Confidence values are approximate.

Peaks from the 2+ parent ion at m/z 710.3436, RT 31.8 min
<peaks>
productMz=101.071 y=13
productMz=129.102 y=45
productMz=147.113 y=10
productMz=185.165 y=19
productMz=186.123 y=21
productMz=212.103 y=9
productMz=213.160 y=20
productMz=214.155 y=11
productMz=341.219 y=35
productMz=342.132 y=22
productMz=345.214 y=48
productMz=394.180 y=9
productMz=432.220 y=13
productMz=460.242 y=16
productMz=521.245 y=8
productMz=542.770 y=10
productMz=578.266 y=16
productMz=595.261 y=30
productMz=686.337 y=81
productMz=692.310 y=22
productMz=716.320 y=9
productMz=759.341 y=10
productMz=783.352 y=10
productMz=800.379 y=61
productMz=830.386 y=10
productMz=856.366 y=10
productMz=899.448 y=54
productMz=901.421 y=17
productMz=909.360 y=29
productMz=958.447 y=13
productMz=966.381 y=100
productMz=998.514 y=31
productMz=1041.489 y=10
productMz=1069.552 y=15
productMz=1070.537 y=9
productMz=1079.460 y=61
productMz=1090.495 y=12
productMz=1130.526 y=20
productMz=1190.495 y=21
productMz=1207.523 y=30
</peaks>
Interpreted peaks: y1 +K = 147.11, y3 +C(cam)S = 394.18, y5 +PS = 578.27, y7 +GG = 692.31, y9 +GC(cam) = 909.36, y10 +G = 966.38, y11 +L = 1079.46, y12 +Q = 1207.52, b2 +LV = 213.16, b3 +Q = 341.22, y1-H2O = 129.10, y12-NH3 = 1190.50, y12-H2O 2+ = 595.26, a2 = 185.17, internal GGP = 212.10, immonium Q = 101.07
Candidate: LVQLGGC(cam)GGPSC(cam)SK - almost certain
Modifications: carbamidomethylation on C7 and carbamidomethylation on C12
Elemental formula: C57H98N18O20S2
Calculated mass: 1418.6646 Da
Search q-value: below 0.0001
Source protein: IgA-specific metalloendopeptidase (TGME49_226950, S8EXR9)
Precursor neutral mass: 1418.673 Da
Order taken from the database: L1-V2, G6-C7, P10-S11, C12-S13
Looks chimeric with: GKPTAGSC(cam)AAGTAVVNPEDPTK, charge 3, m/z 710.02; its peaks: b2 = 186.12, y3 = 345.21, y4 = 460.24, y6 = 686.34, y7 = 800.38, b9 = 830.39, y8 = 899.45, b10 = 901.42, b11 = 958.45, y9 = 998.51, y10 = 1069.55, b13 = 1130.53

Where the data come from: Organism of origin: Toxoplasma gondii ME49. Sample conditions: strain: ME49; extract: in-gel tryptic digest. Peptides were generated by digestion with trypsin. Recorded on Orbitrap Eclipse.